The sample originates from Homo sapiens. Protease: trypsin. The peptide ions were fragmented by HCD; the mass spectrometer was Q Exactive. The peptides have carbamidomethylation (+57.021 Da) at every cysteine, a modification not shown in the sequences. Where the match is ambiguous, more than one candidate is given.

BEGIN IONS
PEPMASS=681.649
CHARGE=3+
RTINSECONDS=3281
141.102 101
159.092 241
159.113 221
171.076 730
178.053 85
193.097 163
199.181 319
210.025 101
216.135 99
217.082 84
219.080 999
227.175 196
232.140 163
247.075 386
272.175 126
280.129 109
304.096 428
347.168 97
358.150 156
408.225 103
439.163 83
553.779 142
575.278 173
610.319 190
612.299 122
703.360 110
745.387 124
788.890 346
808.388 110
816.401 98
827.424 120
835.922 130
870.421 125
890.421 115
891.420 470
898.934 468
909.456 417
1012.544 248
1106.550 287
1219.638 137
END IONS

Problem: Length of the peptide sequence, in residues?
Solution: 17 residues in total.

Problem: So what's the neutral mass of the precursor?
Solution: 2041.925 Da, calculated as (m/z − 1.00728) × 3.

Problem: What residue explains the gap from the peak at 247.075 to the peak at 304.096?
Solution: The spacing comes out at 57.021. That corresponds to glycine (G), residue mass 57.021.

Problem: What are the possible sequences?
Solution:
- DMGYGNWISKPQEEKNF 99%

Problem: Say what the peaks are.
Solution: {"159.092": "imm. W", "216.135": "int(SK)", "219.080": "a2", "247.075": "b2", "280.129": "y2", "304.096": "b3", "358.150": "int(GNW)", "408.225": "y3", "553.779": "y9²⁺", "610.319": "y10²⁺", "612.299": "int(PQEEK)", "703.360": "y11²⁺", "788.890": "y13²⁺", "870.421": "y14²⁺", "890.421": "y15-NH3²⁺", "891.420": "y7", "898.934": "y15²⁺", "1106.550": "y9", "1219.638": "y10"}